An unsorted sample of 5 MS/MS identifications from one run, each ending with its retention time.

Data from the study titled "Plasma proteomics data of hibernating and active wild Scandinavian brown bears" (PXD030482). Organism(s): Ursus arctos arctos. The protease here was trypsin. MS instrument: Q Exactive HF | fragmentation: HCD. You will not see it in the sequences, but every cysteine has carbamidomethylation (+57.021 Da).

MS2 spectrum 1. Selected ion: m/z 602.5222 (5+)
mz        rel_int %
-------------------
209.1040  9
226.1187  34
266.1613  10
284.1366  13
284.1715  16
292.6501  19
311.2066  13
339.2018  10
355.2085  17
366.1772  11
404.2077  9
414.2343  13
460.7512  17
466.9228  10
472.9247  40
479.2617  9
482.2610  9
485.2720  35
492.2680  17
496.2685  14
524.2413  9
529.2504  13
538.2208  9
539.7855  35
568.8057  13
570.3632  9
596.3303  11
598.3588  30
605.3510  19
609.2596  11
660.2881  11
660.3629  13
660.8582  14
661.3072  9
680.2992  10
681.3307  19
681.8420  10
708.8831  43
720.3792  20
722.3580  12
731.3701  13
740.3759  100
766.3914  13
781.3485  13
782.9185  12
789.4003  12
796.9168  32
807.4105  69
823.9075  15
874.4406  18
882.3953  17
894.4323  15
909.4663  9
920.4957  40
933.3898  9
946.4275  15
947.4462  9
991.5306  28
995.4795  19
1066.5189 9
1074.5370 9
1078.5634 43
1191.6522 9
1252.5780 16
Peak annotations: y2 +HK at 284.17 | y3 +A at 355.21 | y4 +H at 492.27 | y5 +L at 605.35 | y6 +D at 720.38 | y7 +S at 807.41 | y7++ at 404.21 | y8 +L at 920.50 | y8++ at 460.75 | y9 +A at 991.53 | y9++ at 496.27 | y10 +S at 1078.56 | y10++ at 539.79 | y11 +L at 1191.65 | y11++ at 596.33 | y13++ +GA at 660.36 | y14++ +P at 708.88 | y14+++ at 472.92 | b4 at 414.23 | b5 +A at 485.27 | b6 +L at 598.36 | b12++ at 568.81 | b15++ +LDD at 740.38 | b16++ +L at 796.92 | b19++ +PGA at 909.47 | y2-H2O at 266.16 | y7-H2O at 789.40 | b15-H2O++ at 731.37 | a6 at 570.36 | internal HA at 209.10 | internal PGA at 226.12 | internal LPGA at 339.20 | internal HLD at 366.18
Sequences that fit:
- KVADALTTAAGHLDDLPGALSALSDLHAHK [99%]
Recorded at 39.7 min

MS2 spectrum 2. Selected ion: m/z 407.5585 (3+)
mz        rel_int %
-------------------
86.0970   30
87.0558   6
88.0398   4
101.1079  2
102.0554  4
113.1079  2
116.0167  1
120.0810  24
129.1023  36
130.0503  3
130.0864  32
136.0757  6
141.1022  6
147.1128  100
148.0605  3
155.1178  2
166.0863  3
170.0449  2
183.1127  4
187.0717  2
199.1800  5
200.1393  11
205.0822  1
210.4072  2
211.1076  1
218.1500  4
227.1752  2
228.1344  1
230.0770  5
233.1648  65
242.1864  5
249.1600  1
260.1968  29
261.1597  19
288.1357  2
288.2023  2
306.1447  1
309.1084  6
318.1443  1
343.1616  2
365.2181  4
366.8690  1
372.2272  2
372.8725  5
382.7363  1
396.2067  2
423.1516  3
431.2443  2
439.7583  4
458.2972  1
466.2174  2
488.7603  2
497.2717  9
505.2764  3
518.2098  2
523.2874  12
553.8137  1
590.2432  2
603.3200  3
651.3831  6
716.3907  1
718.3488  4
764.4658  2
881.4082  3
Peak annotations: y1 +K at 147.11 | y2 +A at 218.15 | y3 +F at 365.22 | y3++ at 183.11 | y5 +GT at 523.29 | y6 +K at 651.38 | y7 +L at 764.47 | y7++ at 382.74 | y8++ +N at 439.76 | y9++ +D at 497.27 | y10++ +L at 553.81 | b2 +NL at 228.13 | b3 +D at 343.16 | y1-H2O at 129.10 | y1-NH3 at 130.09 | y5-H2O at 505.28 | y8-NH3++ at 431.24 | y9-NH3++ at 488.76 | b2-NH3 at 211.11 | a1 at 87.06 | a2 at 200.14 | internal DN at 230.08 | internal LK at 242.19 | internal GTF-H2O at 288.14 | internal GTF at 306.14 | imm(L/I) at 86.10 | imm(D) at 88.04 | imm(K) at 101.11 | imm(F) at 120.08
Sequences that fit:
- NLDNLKGTFAK [99%]
Recorded at 23.1 min

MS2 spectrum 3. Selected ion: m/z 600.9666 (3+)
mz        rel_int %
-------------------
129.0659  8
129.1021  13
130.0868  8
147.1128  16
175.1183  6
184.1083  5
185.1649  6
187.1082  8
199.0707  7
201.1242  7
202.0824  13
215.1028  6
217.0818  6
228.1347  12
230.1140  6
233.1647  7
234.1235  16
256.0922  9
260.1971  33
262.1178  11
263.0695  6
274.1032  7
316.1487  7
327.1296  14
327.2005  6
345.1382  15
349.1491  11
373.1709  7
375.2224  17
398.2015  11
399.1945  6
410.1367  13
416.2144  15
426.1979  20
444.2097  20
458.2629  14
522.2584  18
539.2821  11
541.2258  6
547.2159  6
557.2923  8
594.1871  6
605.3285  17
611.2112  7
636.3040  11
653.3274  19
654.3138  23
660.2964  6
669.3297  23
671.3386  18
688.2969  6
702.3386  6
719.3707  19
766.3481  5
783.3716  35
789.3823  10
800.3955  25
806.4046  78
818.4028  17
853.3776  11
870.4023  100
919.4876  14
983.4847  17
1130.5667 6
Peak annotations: y1 +K at 147.11 | y2 +L at 260.20 | y3 +D at 375.22 | y4 +M(+15.99) at 522.26 | y5 +F at 669.33 | y6 +N at 783.37 | y7 +S at 870.40 | y8 +L at 983.48 | y9 +F at 1130.57 | b2 +AG at 129.07 | b3 +T at 230.11 | b4 +D at 345.14 | b5 +V at 444.21 | b6 +I at 557.29 | b7 +N at 671.34 | b8 +F at 818.40 | y1-H2O at 129.10 | y1-NH3 at 130.09 | y4-CH4SO at 458.26 | y5-CH4SO at 605.33 | y6-CH4SO at 719.37 | y6-NH3 at 766.35 | y7-CH4SO at 806.40 | y7-NH3 at 853.38 | y8-CH4SO at 919.49 | b4-H2O at 327.13 | b5-H2O at 426.20 | b6-H2O at 539.28 | b7-H2O at 653.33 | b7-NH3 at 654.31 | b8-H2O at 800.40 | a5 at 416.21 | internal DV-CO at 187.11 | internal TD-H2O at 199.07 | internal LS at 201.12 | internal SN at 202.08 | internal DV at 215.10 | internal TD at 217.08 | internal IN at 228.13 | internal NF-CO at 234.12 | internal GTD-H2O at 256.09 | internal NF at 262.12 | internal M(+15.99)D at 263.07 | internal GTD at 274.10 | internal TDV at 316.15 | internal VIN at 327.20 | internal SNF at 349.15 | internal GTDV at 373.17 | internal FM(+15.99)D at 410.14
Sequences that fit:
- AGTDVINFLSNFM(+15.99)DLK [99%]
Recorded at 42.3 min

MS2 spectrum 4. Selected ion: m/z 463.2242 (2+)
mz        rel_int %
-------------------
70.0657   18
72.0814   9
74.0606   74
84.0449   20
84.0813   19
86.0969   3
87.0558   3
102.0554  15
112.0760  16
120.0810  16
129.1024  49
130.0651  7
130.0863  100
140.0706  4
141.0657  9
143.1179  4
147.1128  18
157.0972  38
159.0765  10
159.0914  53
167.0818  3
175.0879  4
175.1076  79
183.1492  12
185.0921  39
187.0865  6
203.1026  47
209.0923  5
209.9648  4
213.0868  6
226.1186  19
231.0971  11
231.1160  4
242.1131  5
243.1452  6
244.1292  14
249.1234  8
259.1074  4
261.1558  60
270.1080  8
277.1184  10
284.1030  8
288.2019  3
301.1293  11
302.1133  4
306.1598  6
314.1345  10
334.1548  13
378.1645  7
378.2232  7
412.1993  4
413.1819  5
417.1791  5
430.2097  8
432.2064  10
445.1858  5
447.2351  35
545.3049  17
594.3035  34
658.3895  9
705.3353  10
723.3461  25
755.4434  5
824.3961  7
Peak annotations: y1 +K at 147.11 | y2 +N at 261.16 | y3 +W at 447.24 | y4 +F at 594.30 | y5 +E at 723.35 | y6 +T at 824.40 | b2 +TT at 203.10 | y1-H2O at 129.10 | y1-NH3 at 130.09 | y2-H2O at 243.15 | y2-NH3 at 244.13 | y3-NH3 at 430.21 | y5-H2O at 705.34 | b2-H2O at 185.09 | b3-H2O at 314.13 | a1 at 74.06 | a2 at 175.11 | internal TE-H2O at 213.09 | internal TE at 231.10 | internal EF-CO at 249.12 | internal EF-H2O at 259.11 | internal EF at 277.12 | internal WN at 301.13 | internal FW-CO at 306.16 | internal FW at 334.15 | internal TEF at 378.16 | imm(E-H2O) at 84.04 | imm(K-NH3) at 84.08 | imm(N) at 87.06 | imm(E) at 102.06 | imm(F) at 120.08 | imm(W) at 159.09
Sequences that fit:
- TTEFWNK [99%]
Recorded at 24.5 min

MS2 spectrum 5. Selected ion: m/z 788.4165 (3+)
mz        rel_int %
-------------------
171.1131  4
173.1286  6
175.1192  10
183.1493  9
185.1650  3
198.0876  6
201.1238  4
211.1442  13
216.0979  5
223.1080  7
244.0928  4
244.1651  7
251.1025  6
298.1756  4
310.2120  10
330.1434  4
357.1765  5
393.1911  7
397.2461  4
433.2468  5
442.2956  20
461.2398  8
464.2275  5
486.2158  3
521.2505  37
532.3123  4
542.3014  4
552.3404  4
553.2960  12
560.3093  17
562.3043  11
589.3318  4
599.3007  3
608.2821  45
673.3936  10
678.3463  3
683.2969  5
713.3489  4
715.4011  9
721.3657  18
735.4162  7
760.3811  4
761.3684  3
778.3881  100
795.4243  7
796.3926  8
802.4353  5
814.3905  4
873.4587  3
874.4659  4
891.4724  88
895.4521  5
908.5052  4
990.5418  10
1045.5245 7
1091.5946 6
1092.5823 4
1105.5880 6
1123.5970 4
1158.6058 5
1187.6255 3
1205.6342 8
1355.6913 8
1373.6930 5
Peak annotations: y1 +R at 175.12 | y3 +SM at 393.19 | y4 +A at 464.23 | y5 +G at 521.25 | y6 +S at 608.28 | y7 +L at 721.37 | y8 +G at 778.39 | y9 +L at 891.47 | y10 +V at 990.54 | y11 +T at 1091.59 | y12 +N at 1205.63 | b2 +YS at 251.10 | b4 +PL at 461.24 | b5 +V at 560.31 | b6 +L at 673.39 | b7 +E at 802.44 | b9 +NE at 1045.52 | b10 +L at 1158.61 | b12 +NT at 1373.69 | y8-H2O at 760.38 | y8-NH3 at 761.37 | y9-H2O at 873.46 | y12-H2O at 1187.63 | b3-H2O at 330.14 | b5-H2O at 542.30 | b12-H2O at 1355.69 | a2 at 223.11 | a4 at 433.25 | a5 at 532.31 | internal LG at 171.11 | internal TV-CO at 173.13 | internal PL-CO at 183.15 | internal NT-H2O at 198.09 | internal TV at 201.12 | internal PL at 211.14 | internal NT at 216.10 | internal EN at 244.09 | internal SPL at 298.18 | internal PLV at 310.21 | internal LEN at 357.18 | internal SPLV at 397.25 | internal PLVLE at 552.34
Sequences that fit:
- YSPLVLENELNTVLGLSGASMR [99%]
Recorded at 43.8 min